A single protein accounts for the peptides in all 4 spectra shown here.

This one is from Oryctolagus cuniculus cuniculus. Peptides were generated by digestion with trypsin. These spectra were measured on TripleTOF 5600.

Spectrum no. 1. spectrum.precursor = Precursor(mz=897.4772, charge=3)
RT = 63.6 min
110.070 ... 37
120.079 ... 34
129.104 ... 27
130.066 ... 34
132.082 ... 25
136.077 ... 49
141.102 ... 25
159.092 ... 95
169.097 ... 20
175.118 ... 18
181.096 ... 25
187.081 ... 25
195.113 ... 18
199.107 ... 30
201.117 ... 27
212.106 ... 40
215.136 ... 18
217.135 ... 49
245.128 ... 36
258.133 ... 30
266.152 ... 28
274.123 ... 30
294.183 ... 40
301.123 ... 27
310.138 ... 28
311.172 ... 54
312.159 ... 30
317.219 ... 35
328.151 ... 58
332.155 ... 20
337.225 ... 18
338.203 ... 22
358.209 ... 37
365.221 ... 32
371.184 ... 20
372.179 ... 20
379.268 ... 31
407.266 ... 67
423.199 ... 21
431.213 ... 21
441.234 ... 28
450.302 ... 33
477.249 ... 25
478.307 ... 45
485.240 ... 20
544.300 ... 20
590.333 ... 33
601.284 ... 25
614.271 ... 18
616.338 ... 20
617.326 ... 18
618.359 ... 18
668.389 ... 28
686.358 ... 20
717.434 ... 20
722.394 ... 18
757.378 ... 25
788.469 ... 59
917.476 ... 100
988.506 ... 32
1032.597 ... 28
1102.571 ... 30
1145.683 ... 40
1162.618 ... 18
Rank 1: APPVIPNVPFLWAWNAPTELC[+57.0215]LGK
Probability correct: 99%
Fragment assignments: 917.476 [y8], 159.092 [imm W], 407.266 [int PPVI], 788.469 [b8], 328.151 [int PTE], 311.172 [int PNV], 478.307 [b5], 294.183 [int PPV], 1145.683 [b11], 317.219 [y3], 120.079 [imm F], 590.333 [y5], 365.221 [b4], 988.506 [y9], 1102.571 [y10], 266.152 [b3], 441.234 [int PTEL], 1032.597 [b10], 129.104 [y1-18], 477.249 [y4], 141.102 [a2], 169.097 [b2], 337.225 [a4], 618.359 [int PPVIPN]

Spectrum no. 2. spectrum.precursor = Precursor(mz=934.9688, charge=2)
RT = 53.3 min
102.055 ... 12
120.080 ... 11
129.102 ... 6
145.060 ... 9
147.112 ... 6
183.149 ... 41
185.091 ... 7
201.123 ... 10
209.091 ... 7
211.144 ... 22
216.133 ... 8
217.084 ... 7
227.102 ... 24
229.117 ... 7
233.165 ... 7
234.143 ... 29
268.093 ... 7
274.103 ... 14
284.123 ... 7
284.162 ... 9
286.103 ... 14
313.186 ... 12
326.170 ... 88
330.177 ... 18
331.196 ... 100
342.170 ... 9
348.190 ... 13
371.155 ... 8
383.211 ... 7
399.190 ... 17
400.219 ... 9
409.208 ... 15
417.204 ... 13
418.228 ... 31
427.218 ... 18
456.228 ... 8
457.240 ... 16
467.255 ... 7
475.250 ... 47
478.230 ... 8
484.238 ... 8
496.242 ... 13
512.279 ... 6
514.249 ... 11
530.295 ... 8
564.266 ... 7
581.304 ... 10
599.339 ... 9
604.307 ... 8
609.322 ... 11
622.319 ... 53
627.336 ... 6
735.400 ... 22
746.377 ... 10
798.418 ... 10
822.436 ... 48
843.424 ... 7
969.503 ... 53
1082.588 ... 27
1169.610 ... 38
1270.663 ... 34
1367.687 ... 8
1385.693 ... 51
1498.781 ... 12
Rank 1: SGEPLDTSLFSLFGSPSK
Probability correct: 99%
Fragment assignments: 331.196 [y3], 326.170 [int PLD], 622.319 [y6], 969.503 [y9], 1385.693 [y13], 822.436 [y8], 475.250 [y5], 183.149 [int PL-28], 1169.610 [y11], 1270.663 [y12], 418.228 [y4], 234.143 [y2], 1082.588 [y10], 227.102 [int EP], 211.144 [int PL], 735.400 [y7], 427.218 [int PLDT], 457.240 [y5-18], 274.103 [b3], 348.190 [int SLF], 313.186 [y3-18], 1498.781 [y14], 102.055 [imm E], 514.249 [int PLDTS], 120.080 [imm F], 798.418 [y15(2+)], 201.123 [int SL], 400.219 [y4-18], 145.060 [b2], 604.307 [y6-18], 1367.687 [y13-18], 484.238 [b5], 216.133 [y2-18], 371.155 [b4], 284.123 [int GEP], 209.091 [int EP-18], 229.117 [int LD], 185.091 [int SP], 147.112 [y1], 129.102 [y1-18], 627.336 [int PLDTSL]

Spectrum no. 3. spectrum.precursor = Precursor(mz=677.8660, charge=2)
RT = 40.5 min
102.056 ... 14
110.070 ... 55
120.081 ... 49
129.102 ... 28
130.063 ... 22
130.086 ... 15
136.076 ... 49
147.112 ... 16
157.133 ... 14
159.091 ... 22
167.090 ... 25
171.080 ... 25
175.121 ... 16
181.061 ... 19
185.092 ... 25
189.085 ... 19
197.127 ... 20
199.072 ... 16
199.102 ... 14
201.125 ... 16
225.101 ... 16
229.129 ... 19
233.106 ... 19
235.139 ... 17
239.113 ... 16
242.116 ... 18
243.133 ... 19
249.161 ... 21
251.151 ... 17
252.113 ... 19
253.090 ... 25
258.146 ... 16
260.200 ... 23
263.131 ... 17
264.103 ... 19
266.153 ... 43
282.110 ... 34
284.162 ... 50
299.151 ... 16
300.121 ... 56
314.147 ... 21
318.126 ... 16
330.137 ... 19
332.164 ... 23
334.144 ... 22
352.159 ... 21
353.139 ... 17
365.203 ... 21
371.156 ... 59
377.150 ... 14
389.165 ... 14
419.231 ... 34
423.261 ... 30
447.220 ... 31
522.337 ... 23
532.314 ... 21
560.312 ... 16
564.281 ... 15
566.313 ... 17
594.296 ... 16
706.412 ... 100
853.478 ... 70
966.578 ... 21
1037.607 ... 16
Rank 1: ESTALFPSVYLK
Probability correct: 99%
Fragment assignments: 706.412 [y6], 853.478 [y7], 371.156 [b4-18], 300.121 [b3-18], 284.162 [int PSV], 120.081 [imm F], 136.076 [imm Y], 423.261 [y3], 129.102 [y1-18], 522.337 [y4], 260.200 [y2], 966.578 [y8], 189.085 [a2], 1037.607 [y9], 318.126 [b3], 199.072 [b2-18], 560.312 [int PSVYL], 147.112 [y1], 130.086 [y1-17], 389.165 [b4], 102.056 [a1]

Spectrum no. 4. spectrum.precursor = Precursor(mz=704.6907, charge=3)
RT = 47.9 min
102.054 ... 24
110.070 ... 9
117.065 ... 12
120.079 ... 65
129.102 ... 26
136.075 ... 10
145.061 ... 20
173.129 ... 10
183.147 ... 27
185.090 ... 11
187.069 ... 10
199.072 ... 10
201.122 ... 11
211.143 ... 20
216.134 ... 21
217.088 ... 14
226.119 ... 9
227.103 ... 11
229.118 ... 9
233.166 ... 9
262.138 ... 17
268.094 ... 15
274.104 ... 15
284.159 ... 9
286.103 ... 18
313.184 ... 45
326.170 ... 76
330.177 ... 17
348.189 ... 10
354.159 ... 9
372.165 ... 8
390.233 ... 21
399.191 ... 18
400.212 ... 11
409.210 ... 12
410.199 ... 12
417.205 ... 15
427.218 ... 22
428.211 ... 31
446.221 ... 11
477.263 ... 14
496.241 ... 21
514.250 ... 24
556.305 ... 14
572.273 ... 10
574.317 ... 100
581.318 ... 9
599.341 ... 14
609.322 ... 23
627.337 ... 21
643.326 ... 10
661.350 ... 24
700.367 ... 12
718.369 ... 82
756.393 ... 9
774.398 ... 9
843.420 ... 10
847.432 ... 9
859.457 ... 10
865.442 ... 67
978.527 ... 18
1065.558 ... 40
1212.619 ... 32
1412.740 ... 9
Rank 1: SGEPLDTSLFSLFGSPSKDK
Probability correct: 99%
Fragment assignments: 574.317 [y5], 718.369 [y7], 326.170 [int PLD], 865.442 [y8], 120.079 [imm F], 313.184 [int PSK], 1065.558 [y10], 1212.619 [y11], 428.211 [int PSKD], 183.147 [int PL-28], 129.102 [y1-18], 102.054 [imm E], 661.350 [y6], 514.250 [int PLDTS], 427.218 [int PLDT], 390.233 [y3], 216.134 [int SK], 627.337 [int PLDTSL], 145.061 [b2], 211.143 [int PL], 978.527 [y9], 262.138 [y2], 274.104 [b3], 556.305 [y5-18], 477.263 [y4], 117.065 [a2], 700.367 [y7-18], 201.122 [int SL], 185.090 [int SP], 227.103 [int EP], 187.069 [int GE], 348.189 [int SLF], 173.129 [int SL-28], 1412.740 [y13], 847.432 [y8-18], 229.118 [int LD]

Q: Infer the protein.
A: Hyaluronidase (SPAM1, G1T1B3).

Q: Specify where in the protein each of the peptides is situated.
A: APPVIPNVPFLWAWNAPTELCLGK (40-63), SGEPLDTSLFSLFGSPSK (64-81), SGEPLDTSLFSLFGSPSKDK (64-83), ESTALFPSVYLK (254-265).

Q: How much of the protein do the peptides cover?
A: The covered part amounts to 56 of 527 residues (11%).